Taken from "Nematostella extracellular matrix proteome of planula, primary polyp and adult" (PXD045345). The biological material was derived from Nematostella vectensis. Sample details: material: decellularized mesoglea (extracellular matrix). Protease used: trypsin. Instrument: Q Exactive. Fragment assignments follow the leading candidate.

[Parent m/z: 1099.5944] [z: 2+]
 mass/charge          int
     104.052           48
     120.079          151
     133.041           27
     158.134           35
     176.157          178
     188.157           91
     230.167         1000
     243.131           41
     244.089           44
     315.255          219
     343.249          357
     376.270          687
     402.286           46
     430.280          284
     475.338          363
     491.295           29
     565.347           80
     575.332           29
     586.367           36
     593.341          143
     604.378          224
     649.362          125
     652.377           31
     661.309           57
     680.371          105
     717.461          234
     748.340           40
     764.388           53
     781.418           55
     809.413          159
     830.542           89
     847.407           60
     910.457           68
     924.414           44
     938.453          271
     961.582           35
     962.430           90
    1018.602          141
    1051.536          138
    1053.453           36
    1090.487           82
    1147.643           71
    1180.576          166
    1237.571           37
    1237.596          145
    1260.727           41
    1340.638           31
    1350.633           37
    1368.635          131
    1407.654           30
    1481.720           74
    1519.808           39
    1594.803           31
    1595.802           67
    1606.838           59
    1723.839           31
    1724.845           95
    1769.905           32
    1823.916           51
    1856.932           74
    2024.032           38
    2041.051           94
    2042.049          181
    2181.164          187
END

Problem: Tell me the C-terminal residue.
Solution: Lysine, K.

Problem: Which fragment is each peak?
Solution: 104.052 -> M immonium | 230.167 -> cleaved tag | 243.131 -> internal EL | 315.255 -> a1 | 343.249 -> b1 | 376.270 -> y1 | 402.286 -> a2 | 430.280 -> b2 | 475.338 -> y2 | 565.347 -> a3 | 575.332 -> b3-H2O | 586.367 -> y3-H2O | 593.341 -> b3 | 604.378 -> y3 | 652.377 -> a4 | 680.371 -> b4 | 717.461 -> y4 | 781.418 -> a5 | 809.413 -> b5 | 830.542 -> y5 | 910.457 -> a6 | 938.453 -> b6 | 961.582 -> y6 | 1018.602 -> y7 | 1051.536 -> b7 | 1147.643 -> y8 | 1180.576 -> b8 | 1237.596 -> b9 | 1260.727 -> y9 | 1340.638 -> a10 | 1350.633 -> b10-H2O | 1368.635 -> b10 | 1481.720 -> b11 | 1594.803 -> b12 | 1723.839 -> b13

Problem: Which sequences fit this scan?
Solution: [TMT6plex]-LSYSEELEGMILEVK[TMT6plex]
Chance of being right: 90%
Alternatives: -

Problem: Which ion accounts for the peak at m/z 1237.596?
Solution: You are looking at b9 at m/z 1237.596, which corresponds to the first 9 residues (LSYSEELEG), charge 1+.